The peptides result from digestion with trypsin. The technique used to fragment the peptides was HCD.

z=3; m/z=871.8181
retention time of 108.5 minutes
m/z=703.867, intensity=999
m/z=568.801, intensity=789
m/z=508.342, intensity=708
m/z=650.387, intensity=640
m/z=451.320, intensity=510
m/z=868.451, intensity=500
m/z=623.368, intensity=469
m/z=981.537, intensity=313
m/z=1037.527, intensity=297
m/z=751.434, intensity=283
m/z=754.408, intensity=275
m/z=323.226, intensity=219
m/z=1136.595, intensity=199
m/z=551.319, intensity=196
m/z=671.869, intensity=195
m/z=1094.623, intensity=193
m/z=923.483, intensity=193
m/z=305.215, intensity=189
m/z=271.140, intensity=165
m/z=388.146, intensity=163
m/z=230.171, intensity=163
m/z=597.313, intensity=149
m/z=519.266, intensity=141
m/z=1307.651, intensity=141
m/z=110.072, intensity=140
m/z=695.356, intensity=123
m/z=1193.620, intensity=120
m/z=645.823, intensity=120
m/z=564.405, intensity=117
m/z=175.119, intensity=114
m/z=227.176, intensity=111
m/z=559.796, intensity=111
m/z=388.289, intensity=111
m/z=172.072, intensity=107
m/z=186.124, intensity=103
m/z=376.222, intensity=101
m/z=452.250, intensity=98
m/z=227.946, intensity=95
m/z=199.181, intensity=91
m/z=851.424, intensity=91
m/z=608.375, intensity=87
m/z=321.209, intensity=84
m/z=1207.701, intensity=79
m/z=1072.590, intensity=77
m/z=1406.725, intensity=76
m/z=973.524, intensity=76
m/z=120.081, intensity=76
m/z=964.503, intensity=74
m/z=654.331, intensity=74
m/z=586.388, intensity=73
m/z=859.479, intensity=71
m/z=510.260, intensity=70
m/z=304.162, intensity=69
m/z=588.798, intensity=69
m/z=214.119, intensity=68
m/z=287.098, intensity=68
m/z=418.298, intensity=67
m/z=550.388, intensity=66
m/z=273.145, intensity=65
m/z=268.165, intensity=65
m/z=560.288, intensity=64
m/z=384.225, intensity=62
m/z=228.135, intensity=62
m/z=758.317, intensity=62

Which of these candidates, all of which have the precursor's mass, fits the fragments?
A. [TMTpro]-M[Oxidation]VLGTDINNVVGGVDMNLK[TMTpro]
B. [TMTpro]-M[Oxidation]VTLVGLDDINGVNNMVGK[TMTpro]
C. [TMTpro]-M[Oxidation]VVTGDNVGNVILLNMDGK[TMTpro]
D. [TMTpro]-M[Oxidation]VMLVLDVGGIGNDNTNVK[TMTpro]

C

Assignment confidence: 0.99
Fragment annotation: 172.072: internal-GN, 186.124: internal-NV-CO, 199.181: internal-IL-CO, 214.119: internal-NV, 227.176: internal-IL, 228.135: internal-LN, 271.140: internal-NVG, 287.098: internal-GDN, 305.215: intact tag, 384.225: internal-GNVI, 388.146: internal-TGDN, 451.320: y1, 452.250: b1, 508.342: y2, 551.319: b2, 586.388: b3-CH4SO, 623.368: y3, 650.387: b3, 751.434: b4, 754.408: y4, 851.424: y5-NH3, 859.479: b6-CH4SO, 868.451: y5, 923.483: b6, 964.503: y6-NH3, 973.524: y16-H2O++, 981.537: y6, 1037.527: b7, 1072.590: y18-H2O++, 1094.623: y7, 1136.595: b8, 1193.620: b9, 1207.701: y8, 1307.651: b10, 1406.725: b11